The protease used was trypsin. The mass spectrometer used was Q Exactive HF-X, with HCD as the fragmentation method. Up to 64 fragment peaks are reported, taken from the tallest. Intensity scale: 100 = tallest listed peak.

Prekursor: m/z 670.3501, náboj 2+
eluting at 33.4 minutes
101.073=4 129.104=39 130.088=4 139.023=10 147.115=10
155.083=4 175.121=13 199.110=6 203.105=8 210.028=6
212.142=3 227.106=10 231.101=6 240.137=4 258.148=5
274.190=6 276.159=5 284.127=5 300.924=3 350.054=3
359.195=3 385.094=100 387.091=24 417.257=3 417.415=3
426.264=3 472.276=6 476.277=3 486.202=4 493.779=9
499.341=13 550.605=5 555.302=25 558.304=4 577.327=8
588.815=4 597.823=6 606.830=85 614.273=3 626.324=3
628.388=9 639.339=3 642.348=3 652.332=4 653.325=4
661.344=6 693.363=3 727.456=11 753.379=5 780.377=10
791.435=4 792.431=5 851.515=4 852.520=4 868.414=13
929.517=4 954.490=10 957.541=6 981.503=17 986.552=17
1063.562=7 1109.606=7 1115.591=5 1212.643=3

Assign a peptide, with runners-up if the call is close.
TEKIDNYSIEK
Conf.: near certain, 99%

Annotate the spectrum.
| m/z | ion |
|---|---|
| 129.10 | y1-H2O |
| 555.30 | y9²⁺ |
| 981.50 | y8 |
| 868.41 | y7 |
| 147.12 | y1 |
| 203.11 | a2 |
| 1109.61 | y9 |
| 661.34 | precursor-H2O²⁺ |
| 472.28 | b4 |
| 231.10 | b2 |
| 276.16 | y2 |
| 258.15 | y2-H2O |
| 753.38 | y6 |
| 130.09 | y1-NH3 |
| 639.34 | y5 |
| 476.28 | y4 |
| 359.20 | b3 |

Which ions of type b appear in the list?
b2, b3 and b4.

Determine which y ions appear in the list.
y1, y2, y4, y5, y6, y7, y8 and y9.

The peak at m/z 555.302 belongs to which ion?
You are looking at y9²⁺ at m/z 555.302, which corresponds to the last 9 residues (KIDNYSIEK), charge 2+.

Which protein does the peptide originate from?
Glycosyltransferase family 2 protein (KII88_01075, A0AB35FWS4, Leuconostoc gelidum), residues 2 to 12; the same sequence is also encoded elsewhere (other genes: 1).